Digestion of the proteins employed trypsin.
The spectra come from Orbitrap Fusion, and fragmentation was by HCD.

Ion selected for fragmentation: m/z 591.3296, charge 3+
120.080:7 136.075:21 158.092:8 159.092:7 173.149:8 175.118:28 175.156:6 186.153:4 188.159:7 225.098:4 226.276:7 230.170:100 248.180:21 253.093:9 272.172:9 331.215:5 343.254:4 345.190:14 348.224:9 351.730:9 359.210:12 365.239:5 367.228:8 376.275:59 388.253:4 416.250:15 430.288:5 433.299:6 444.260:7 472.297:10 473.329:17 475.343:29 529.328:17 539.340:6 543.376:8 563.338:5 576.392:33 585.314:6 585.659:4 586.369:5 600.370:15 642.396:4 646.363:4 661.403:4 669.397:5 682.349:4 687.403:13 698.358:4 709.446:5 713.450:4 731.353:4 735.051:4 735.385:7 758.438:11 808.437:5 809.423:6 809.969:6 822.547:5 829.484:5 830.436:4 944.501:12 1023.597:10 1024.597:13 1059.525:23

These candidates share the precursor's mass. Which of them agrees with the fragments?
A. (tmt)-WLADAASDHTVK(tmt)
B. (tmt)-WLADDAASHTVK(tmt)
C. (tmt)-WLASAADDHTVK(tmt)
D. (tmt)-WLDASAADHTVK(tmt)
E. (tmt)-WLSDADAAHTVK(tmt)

(tmt)-WLASAADDHTVK(tmt), candidate C. How many b and y ions does each candidate match? 9 for A, 9 for B, 12 for C, 8 for D and 7 for E.

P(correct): 99%
Ion assignments: 159.092 = imm W, 230.170 = intact tag, 348.224 = y4-H2O++, 376.275 = y1, 388.253 = a1, 416.250 = b1, 475.343 = y2, 529.328 = b2, 576.392 = y3, 585.659 = p-NH3+++, 600.370 = b3, 669.397 = b4-H2O, 687.403 = b4, 713.450 = y4, 758.438 = b5, 829.484 = b6, 944.501 = b7, 1059.525 = b8